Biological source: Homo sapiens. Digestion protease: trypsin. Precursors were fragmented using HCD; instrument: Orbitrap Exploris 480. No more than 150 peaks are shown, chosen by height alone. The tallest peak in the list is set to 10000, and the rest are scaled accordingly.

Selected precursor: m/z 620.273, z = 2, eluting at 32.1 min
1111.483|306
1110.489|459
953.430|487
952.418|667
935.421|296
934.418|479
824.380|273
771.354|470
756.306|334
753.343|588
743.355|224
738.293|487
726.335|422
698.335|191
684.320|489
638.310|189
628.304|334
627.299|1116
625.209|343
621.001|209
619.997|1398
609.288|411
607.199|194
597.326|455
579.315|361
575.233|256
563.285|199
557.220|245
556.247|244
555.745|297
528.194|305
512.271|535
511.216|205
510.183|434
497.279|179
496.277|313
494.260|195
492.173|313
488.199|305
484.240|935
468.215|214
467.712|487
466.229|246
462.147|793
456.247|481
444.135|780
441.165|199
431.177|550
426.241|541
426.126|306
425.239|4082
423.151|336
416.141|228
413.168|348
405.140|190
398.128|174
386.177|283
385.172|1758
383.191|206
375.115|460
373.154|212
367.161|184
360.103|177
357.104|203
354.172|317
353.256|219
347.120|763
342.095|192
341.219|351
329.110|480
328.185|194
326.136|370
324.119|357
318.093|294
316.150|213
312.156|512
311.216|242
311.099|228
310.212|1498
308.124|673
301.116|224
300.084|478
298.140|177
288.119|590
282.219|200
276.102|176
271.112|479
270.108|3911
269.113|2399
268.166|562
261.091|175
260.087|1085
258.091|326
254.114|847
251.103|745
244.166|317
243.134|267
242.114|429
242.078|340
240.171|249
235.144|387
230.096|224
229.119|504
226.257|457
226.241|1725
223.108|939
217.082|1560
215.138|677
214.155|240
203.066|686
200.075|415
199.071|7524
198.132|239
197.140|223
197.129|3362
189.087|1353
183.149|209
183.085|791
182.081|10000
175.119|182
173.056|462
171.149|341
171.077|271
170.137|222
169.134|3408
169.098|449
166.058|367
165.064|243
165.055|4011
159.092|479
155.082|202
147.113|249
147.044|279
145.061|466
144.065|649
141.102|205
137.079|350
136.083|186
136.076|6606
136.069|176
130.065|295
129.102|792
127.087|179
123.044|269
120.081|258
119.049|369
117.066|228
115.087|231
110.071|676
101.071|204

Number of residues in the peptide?
Peptide length = 12 residues.

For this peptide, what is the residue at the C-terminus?
Tyrosine, Y.

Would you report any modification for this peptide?
No, there is none to report.

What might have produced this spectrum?
DTAPVLDSDGSY (secure)

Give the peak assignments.
| m/z | ion |
|---|---|
| 182.081 | y1 |
| 269.113 | y2 |
| 326.136 | y3 |
| 441.165 | y4 |
| 528.194 | y5 |
| 756.306 | y7 |
| 952.418 | y9 |
| 217.082 | b2 |
| 288.119 | b3 |
| 385.172 | b4 |
| 484.240 | b5 |
| 597.326 | b6 |
| 251.103 | y2-H2O |
| 308.124 | y3-H2O |
| 423.151 | y4-H2O |
| 510.183 | y5-H2O |
| 625.209 | y6-H2O |
| 738.293 | y7-H2O |
| 934.418 | y9-H2O |
| 199.071 | b2-H2O |
| 270.108 | b3-H2O |
| 367.161 | b4-H2O |
| 466.229 | b5-H2O |
| 579.315 | b6-H2O |
| 189.087 | a2 |
| 456.247 | a5 |
| 117.066 | int GS-CO |
| 141.102 | int AP-CO |
| 145.061 | int GS |
| 169.098 | int AP |
| 169.134 | int PV-CO |
| 173.056 | int DG |
| 197.129 | int PV |
| 203.066 | int DS |
| 229.119 | int LD |
| 242.078 | int SDG-H2O |
| 260.087 | int SDG |
| 268.166 | int APV |
| 298.140 | int LDS-H2O |
| 300.084 | int DSD-H2O |
| 310.212 | int PVL |
| 316.150 | int LDS |
| 318.093 | int DSD |
| 328.185 | int VLD |
| 347.120 | int SDGS |
| 375.115 | int DSDG |
| 425.239 | int PVLD |
| 431.177 | int LDSD |
| 512.271 | int PVLDS |
| 627.299 | int PVLDSD |
| 136.076 | imm. Y |
| 137.079 | imm. Y iso1 |
| 170.137 | int PV-CO iso1 |
| 183.085 | y1 iso1 |
| 198.132 | int PV iso1 |
| 200.075 | b2-H2O iso1 |
| 261.091 | int SDG iso1 |
| 271.112 | b3-H2O iso1 |
| 311.216 | int PVL iso1 |
| 386.177 | b4 iso1 |
| 426.241 | int PVLD iso1 |
| 628.304 | int PVLDSD iso1 |
| 935.421 | y9-H2O iso1 |

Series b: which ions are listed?
b2, b3, b4, b5 and b6.